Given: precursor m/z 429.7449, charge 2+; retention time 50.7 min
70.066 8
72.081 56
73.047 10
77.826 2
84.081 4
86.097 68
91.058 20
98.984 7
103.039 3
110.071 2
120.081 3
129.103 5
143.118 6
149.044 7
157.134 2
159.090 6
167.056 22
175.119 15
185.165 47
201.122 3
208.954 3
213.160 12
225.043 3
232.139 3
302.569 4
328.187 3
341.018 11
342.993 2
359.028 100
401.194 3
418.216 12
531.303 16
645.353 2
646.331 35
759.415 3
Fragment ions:
175.119: y1
232.139: y2
418.216: y3
531.303: y4
646.331: y5
759.415: y6
213.160: b2
328.187: b3
401.194: y3-NH3
185.165: a2
72.081: imm. V
86.097: imm. L/I
159.090: imm. W
Interpretation: VLDLWGR
Posterior probability: 99%
Modified residues: none
Elemental formula: C40H63N11O10
Monoisotopic mass: 857.4759 Da
Error: -0.8 ppm
Matched intensity: 55%
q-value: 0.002
Protein: Pup--protein ligase (pafA, Q0RLT2)
Protein positions: 302-308
Order taken from the database: none

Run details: Material from Frankia alni was analysed. The sample: strain: ACN14a. The sample was digested using trypsin. Acquired on Q Exactive HF.